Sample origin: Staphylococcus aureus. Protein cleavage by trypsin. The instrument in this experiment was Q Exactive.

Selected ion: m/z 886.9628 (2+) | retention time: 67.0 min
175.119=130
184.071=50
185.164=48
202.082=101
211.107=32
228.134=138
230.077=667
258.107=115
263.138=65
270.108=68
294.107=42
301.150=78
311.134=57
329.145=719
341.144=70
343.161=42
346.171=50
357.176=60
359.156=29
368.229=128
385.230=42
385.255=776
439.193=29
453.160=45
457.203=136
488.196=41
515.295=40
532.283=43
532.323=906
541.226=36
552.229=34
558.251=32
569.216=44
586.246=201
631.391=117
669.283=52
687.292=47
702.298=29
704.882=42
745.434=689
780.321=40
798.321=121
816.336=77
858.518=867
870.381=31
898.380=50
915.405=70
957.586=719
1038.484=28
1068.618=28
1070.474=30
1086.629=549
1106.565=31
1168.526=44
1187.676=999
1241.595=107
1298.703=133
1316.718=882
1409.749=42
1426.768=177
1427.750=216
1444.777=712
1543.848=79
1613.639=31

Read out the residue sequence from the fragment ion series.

The precursor sits at m/z 886.9628 with charge 2+, so the neutral mass is 1771.911 Da.

The y series goes from the C-terminus, and its starting value is water plus a proton (19.018):
y1 175.119: +156.101 = R
y3 385.255: +210.136 = perhaps L/I + P (order unknown)
y4 532.323: +147.068 = F
y5 631.391: +99.068 = V
y6 745.434: +114.043 = N
y7 858.518: +113.084 = L/I
y8 957.586: +99.068 = V
y9 1086.629: +129.043 = E
y10 1187.676: +101.047 = T
y11 1316.718: +129.042 = E
y12 1444.777: +128.059 = Q
y13 1543.848: +99.071 = V
Delta mass, final y ion to intact peptide (MH+): 229.07 = perhaps D + N (order unknown)

b series read N-terminus first; origin at a proton (1.007):
b2 230.077: +229.070 = perhaps D + N (order unknown)
b3 329.145: +99.068 = V
b4 457.203: +128.058 = Q
b5 586.246: +129.043 = E
b6 687.292: +101.046 = T
b7 816.336: +129.044 = E
b8 915.405: +99.069 = V
b 1241.595: +326.190 = a gap of unknown composition

Sequence with mass gaps: <229.070>VQETEVLNVF<210.136>R. L = Leu or Ile.

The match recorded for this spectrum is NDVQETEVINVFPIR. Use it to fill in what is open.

ND accounts for the 229.070 gap (calc. 229.070).
PI accounts for the 210.136 gap (calc. 210.137).
Its calculated mass is 1771.910 Da, and the precursor gives 1771.911.

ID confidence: 99%
Annotated peaks: 1187.676 is y10 | 532.323 is y4 | 1316.718 is y11 | 858.518 is y7 | 385.255 is y3 | 329.145 is b3 | 957.586 is y8 | 1444.777 is y12 | 745.434 is y6 | 230.077 is b2 | 1086.629 is y9 | 1427.750 is y12-NH3 | 586.246 is b5 | 1426.768 is y12-H2O | 228.134 is internal VQ | 457.203 is b4 | 1298.703 is y11-H2O | 175.119 is y1 | 368.229 is y3-NH3 | 798.321 is b7-H2O | 631.391 is y5 | 258.107 is internal QE | 1241.595 is b11 | 202.082 is a2 | 1543.848 is y13 | 301.150 is a3 | 816.336 is b7 | 341.144 is internal QET-H2O | 915.405 is b8 | 357.176 is internal VQE | 311.134 is b3-H2O | 669.283 is b6-H2O | 898.380 is b8-NH3 | 687.292 is b6 | 569.216 is b5-NH3 | 343.161 is internal DVQ | 488.196 is internal QETE | 515.295 is y4-NH3 | 558.251 is a5 | 359.156 is internal QET | 439.193 is b4-H2O | 1068.618 is y9-H2O